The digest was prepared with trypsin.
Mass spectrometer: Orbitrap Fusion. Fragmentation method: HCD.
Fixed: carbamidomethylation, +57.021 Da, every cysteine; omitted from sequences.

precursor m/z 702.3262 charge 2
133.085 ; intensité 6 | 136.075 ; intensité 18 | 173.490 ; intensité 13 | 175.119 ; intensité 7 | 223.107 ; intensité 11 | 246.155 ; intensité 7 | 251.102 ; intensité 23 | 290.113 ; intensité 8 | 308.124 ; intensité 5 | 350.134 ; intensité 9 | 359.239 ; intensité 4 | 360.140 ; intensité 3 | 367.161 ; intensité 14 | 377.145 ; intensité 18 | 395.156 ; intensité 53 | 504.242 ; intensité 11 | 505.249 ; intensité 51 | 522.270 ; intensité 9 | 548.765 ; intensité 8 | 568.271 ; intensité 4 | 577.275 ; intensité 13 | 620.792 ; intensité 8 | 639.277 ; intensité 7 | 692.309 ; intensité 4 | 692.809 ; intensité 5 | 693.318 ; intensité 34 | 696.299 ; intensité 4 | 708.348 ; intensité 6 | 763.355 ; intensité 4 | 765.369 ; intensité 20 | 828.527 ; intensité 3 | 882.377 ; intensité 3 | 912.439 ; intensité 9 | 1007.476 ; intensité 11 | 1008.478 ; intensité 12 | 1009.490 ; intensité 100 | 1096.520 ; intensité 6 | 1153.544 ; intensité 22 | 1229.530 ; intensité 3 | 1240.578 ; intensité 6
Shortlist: {"YSGSPFGWM(diox)IAR": "fairly confident"}
Molecular formula: C64H90N16O18S; Calculated mass: 1402.6340 Da; Error: +2.8 ppm; Backbone bonds with an ion: 11 of 11
Peak assignments: 136.075 immonium Y | 175.119 y(1) | 223.107 a(2) | 246.155 y(2) | 251.102 b(2) | 290.113 b(3)-18 | 308.124 b(3) | 359.239 y(3) | 367.161 a(4) | 377.145 b(4)-18 | 395.156 b(4) | 505.249 y(8)^2 | 522.270 y(4) | 548.765 y(9)^2 | 568.271 y(10)-18^2 | 577.275 y(10)^2 | 620.792 y(11)^2 | 639.277 b(6) | 693.318 precursor-18^2 | 696.299 b(7) | 708.348 y(5) | 765.369 y(6) | 882.377 b(8) | 912.439 y(7) | 1009.490 y(8) | 1096.520 y(9) | 1153.544 y(10) | 1229.530 b(11) | 1240.578 y(11)